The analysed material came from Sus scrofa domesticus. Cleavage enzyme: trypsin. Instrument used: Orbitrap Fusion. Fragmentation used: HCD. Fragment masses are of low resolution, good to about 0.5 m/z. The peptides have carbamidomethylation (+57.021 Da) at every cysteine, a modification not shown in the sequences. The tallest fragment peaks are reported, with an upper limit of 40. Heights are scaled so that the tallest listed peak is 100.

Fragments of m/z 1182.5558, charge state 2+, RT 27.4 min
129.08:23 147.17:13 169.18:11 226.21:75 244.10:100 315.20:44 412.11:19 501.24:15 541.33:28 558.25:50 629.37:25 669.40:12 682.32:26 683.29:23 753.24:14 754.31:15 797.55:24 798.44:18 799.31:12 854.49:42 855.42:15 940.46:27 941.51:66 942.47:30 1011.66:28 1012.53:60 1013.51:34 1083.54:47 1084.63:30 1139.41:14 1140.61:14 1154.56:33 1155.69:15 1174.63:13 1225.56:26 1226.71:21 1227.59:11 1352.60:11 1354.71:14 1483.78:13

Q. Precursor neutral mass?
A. Neutral mass = 2 × (m/z − 1.00728) = 2363.097 Da.

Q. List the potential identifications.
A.
1. (pyro)-QETPKDAEQEAAAASGPAAGGEAPK (confidence 99%)

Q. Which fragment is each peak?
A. 147.17 -> y1+, 244.10 -> y2+, 315.20 -> y3+, 501.24 -> y5+, 558.25 -> y6+, 629.37 -> y7+, 854.49 -> y10+, 941.51 -> y11+, 1012.53 -> y12+, 1083.54 -> y13+, 1154.56 -> y14+, 1225.56 -> y15+, 1354.71 -> y16+, 682.32 -> b6+, 753.24 -> b7+, 1139.41 -> b10+, 1352.60 -> b13+, 129.08 -> y1-H2O+, 226.21 -> y2-H2O+, 541.33 -> y6-NH3+, 797.55 -> y9+ or y18-H2O++, 855.42 -> y10+ isotope, 942.47 -> y11+ isotope, 1013.51 -> y12+ isotope, 1084.63 -> y13+ isotope, 1155.69 -> y14+ isotope, 1226.71 -> y15+ isotope